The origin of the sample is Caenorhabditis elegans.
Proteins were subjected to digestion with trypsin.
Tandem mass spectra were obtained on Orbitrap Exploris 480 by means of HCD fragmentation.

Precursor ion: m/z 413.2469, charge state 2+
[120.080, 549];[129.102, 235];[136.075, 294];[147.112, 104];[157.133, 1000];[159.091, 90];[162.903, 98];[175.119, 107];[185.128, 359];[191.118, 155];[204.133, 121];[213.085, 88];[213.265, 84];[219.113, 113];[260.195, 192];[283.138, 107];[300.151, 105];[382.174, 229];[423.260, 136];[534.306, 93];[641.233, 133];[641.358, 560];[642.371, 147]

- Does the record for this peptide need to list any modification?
  No reportable modification.

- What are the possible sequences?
  ALAFYLK, probability 90%

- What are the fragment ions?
  y1 = 147.11, y2 = 260.20, y3 = 423.26, y5 = 641.36, b2 = 185.13, y1-18 = 129.10, a2 = 157.13, internal AF-28 = 191.12, internal AF = 219.11, internal AFY = 382.17, Imm-F = 120.08, Imm-Y = 136.08